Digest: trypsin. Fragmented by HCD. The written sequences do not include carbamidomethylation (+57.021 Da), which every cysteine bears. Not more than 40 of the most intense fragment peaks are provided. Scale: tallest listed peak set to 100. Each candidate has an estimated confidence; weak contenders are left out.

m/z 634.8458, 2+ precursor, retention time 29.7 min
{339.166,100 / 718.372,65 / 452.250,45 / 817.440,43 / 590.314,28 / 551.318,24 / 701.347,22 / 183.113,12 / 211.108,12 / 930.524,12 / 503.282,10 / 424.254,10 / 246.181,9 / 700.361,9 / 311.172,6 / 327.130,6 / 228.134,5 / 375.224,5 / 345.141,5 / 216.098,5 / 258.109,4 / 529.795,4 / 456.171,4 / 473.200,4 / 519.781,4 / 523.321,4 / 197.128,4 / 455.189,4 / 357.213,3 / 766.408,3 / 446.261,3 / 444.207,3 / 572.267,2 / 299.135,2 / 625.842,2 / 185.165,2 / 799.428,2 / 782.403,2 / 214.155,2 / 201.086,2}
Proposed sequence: QLLDAPAGQEVK, favoured
Peak assignments:
{339.166,100 (none) / 718.372,65 (none) / 452.250,45 (b4-H2O) / 817.440,43 (none) / 590.314,28 (none) / 551.318,24 (none) / 701.347,22 (none) / 183.113,12 (none) / 211.108,12 (none) / 930.524,12 (none) / 503.282,10 (y4) / 424.254,10 (none) / 246.181,9 (y2) / 700.361,9 (none) / 311.172,6 (none) / 327.130,6 (none) / 228.134,5 (none) / 375.224,5 (y3) / 345.141,5 (none) / 216.098,5 (none) / 258.109,4 (none) / 529.795,4 (none) / 456.171,4 (none) / 473.200,4 (none) / 519.781,4 (none) / 523.321,4 (none) / 197.128,4 (none) / 455.189,4 (none) / 357.213,3 (y3-H2O) / 766.408,3 (b8) / 446.261,3 (none) / 444.207,3 (none) / 572.267,2 (none) / 299.135,2 (none) / 625.842,2 (precursor-H2O²⁺) / 185.165,2 (none) / 799.428,2 (y8) / 782.403,2 (y8-NH3) / 214.155,2 (a2) / 201.086,2 (none)}